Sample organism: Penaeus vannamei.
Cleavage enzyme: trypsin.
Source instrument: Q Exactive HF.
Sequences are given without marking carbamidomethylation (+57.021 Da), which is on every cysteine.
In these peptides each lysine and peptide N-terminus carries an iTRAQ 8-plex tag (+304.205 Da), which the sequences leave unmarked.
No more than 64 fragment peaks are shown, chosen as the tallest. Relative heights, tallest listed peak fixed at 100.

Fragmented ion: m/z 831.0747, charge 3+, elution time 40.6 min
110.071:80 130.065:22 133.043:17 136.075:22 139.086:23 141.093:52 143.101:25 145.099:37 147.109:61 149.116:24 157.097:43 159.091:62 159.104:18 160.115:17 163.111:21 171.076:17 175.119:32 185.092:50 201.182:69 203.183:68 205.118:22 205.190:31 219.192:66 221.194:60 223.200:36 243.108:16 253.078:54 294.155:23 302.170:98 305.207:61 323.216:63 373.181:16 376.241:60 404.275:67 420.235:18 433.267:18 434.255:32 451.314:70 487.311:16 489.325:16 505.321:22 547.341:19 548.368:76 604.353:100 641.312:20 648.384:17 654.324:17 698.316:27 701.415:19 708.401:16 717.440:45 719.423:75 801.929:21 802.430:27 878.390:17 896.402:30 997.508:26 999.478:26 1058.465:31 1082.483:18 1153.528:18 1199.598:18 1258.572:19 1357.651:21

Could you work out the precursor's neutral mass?
Computed: 2490.202 Da. Method: (m/z − 1.00728) × 3.

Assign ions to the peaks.
133.04  imm C(cam)
159.09  imm W
376.24  b1
433.27  b2
451.31  y1
548.37  y2
708.40  y3
878.39  b6-H2O
896.40  b6
997.51  y6
1058.47  y16++
1082.48  b7
1153.53  b8

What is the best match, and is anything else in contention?
AGSDCTWANQVASMCPK
Est. probability: 99%

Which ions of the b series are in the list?
b1, b2, b6, b7 and b8.

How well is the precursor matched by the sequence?
Expected m/z 831.0711; deviation +4.3 ppm.

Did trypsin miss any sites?
Zero.

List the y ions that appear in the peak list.
y1, y2, y3, y6 and y16.